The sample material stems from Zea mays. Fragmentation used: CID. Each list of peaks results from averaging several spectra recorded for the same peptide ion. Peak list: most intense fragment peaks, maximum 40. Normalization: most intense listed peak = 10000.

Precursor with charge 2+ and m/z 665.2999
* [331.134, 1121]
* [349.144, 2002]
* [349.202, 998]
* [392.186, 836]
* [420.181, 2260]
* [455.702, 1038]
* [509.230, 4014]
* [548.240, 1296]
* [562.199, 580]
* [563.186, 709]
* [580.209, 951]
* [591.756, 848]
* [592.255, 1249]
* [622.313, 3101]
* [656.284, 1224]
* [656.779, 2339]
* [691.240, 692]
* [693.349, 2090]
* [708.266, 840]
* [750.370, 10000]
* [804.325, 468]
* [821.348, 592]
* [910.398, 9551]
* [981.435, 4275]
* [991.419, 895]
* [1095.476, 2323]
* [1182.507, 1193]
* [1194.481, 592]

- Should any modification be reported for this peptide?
  Yes. On the peptide: carbamidomethylation on C5 and carbamidomethylation on C9.

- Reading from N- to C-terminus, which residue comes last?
  Lysine (K)

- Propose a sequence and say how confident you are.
  FSNAC(cam)GAIC(cam)TTK 99%

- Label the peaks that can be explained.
  y3 (349.20), y4 (509.23), y5 (622.31), y6 (693.35), y7 (750.37), y8 (910.40), y8 2+ (455.70), y9 (981.44), y10 (1095.48), y10 2+ (548.24), y11 (1182.51), y11 2+ (591.76), b3 (349.14), b4 (420.18), b5 (580.21), b7 (708.27), b8 (821.35), b3-H2O (331.13), b5-H2O (562.20), b5-NH3 (563.19), b7-NH3 (691.24), b8-NH3 (804.33), a4 (392.19), prec-H2O 2+ (656.28), prec-NH3 2+ (656.78)

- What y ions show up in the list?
  y3, y4, y5, y6, y7, y8, y9, y10 and y11.